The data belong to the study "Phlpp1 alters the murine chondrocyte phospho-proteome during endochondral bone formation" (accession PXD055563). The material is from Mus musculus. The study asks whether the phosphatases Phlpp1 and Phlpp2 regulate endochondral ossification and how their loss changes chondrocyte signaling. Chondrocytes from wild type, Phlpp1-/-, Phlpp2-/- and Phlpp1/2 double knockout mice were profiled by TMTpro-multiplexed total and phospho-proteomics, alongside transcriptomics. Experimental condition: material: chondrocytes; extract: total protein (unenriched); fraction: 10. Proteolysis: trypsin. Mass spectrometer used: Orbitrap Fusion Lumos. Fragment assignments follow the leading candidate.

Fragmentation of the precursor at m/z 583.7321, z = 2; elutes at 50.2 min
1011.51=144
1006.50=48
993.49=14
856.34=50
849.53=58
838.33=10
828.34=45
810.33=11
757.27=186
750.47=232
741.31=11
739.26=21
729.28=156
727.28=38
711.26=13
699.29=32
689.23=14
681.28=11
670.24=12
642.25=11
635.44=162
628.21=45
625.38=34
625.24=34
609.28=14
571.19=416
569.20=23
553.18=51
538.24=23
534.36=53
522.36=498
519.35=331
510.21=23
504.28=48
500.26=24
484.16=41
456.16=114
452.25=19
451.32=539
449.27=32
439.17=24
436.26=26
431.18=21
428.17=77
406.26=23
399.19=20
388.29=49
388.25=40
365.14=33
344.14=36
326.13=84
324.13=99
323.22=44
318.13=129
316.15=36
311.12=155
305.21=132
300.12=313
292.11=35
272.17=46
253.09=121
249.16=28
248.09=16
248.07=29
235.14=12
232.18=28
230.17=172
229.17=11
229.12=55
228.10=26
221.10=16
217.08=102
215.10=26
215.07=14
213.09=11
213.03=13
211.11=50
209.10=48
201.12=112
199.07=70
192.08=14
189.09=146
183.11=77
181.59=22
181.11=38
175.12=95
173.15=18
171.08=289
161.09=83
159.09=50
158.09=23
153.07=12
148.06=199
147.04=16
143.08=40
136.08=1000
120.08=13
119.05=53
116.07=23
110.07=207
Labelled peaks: 148.06 y1 +E; 311.12 y2 +Y; 248.07 b2 +SC(+57.02); 456.16 b4 +AH; 571.19 b5 +D; 757.27 b6 +W; 856.34 b7 +V; 553.18 b5-H2O; 739.26 b6-H2O; 838.33 b7-H2O; 428.17 a4; 729.28 a6; 828.34 a7; 324.13 int(AHD); 439.17 int(HDW); 484.16 int(C(+57.02)AHD); 510.21 int(AHDW); 538.24 int(HDWV); 110.07 imm(H); 136.08 imm(Y); 159.09 imm(W)
Potential peptides:
1) SC(+57.02)AHDWVYE - 99%
PTMs: carbamidomethylation on C2 | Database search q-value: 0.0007